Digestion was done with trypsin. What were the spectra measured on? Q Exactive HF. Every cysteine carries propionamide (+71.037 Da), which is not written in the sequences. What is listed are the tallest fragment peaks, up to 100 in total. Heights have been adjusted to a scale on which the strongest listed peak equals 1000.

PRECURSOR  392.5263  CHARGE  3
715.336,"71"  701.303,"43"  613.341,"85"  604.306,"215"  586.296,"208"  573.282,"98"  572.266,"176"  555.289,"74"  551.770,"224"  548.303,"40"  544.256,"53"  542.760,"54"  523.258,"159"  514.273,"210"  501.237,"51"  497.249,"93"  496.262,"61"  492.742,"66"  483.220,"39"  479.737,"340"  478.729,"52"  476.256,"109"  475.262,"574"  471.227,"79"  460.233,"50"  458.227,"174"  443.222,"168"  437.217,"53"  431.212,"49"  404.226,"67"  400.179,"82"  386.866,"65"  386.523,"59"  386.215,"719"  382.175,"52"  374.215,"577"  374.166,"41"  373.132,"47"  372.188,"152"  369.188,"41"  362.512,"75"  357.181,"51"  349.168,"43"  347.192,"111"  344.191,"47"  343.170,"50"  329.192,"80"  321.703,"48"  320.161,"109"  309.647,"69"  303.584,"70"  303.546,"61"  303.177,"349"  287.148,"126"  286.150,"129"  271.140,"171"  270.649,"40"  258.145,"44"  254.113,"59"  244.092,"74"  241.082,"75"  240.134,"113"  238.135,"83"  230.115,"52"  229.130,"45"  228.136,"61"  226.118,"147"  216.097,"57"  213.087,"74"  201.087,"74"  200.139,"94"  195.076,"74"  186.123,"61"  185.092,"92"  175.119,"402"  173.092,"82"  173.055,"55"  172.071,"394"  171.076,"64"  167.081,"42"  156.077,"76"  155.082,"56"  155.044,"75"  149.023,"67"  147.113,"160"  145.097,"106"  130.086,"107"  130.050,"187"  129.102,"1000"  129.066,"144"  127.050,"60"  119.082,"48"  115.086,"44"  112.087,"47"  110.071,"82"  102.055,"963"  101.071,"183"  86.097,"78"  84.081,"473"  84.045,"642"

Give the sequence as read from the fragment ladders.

A precursor at m/z 392.5263 with charge 3+ means a neutral mass of 1174.557 Da.

Starting from water plus a proton (19.018), the y series reads from the C-terminus:
y1 175.119: +156.101 = R
y2 303.177: +128.058 = Q
y3 374.215: +71.038 = A
y4 475.262: +101.047 = T
y5 604.306: +129.044 = E
Beyond the last y ion, up to the whole peptide (MH+): 571.26 = a gap, not read here

b-ion series, N-terminus onward, starting at 1.007 (a proton):
b2 200.139: +199.132 = a gap that fits A + K (order open)
b4 372.188: +172.049 = a gap that fits D + G (order open)
b5 443.222: +71.034 = A
b6 572.266: +129.044 = E
b7 701.303: +129.037 = E

The steps fix <199.132><172.049>AEETAQR, where a mass stands for residues that they leave open.

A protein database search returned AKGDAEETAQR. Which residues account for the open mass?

AK accounts for the 199.132 gap (calc. 199.132).
GD accounts for the 172.049 gap (calc. 172.048).
The peptide's calculated mass is 1174.558 Da.

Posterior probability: 99%
Assigned peaks: 84.045 immonium E-H2O, 84.081 immonium K-NH3, 101.071 immonium Q, 102.055 immonium E, 112.087 immonium R-NH3, 175.119 y1, 200.139 b2, 229.130 y4-H2O 2+, 238.135 y4 2+, 240.134 b3-NH3, 244.092 internal GDA, 286.150 y2-NH3, 303.177 y2, 344.191 a4, 372.188 b4, 373.132 internal GDAE, 374.215 y3, 386.523 precursor-H2O 3+, 443.222 b5, 475.262 y4, 501.237 b10 2+, 544.256 y10-NH3 2+, 572.266 b6, 586.296 y5-H2O, 604.306 y5, 701.303 b7, 715.336 y6-H2O
Probably co-isolated: GNVQPNR, 2+, precursor 392.71. Ions: 172.071 b2, 271.140 b3, 386.215 y3, 514.273 y4, 613.341 y5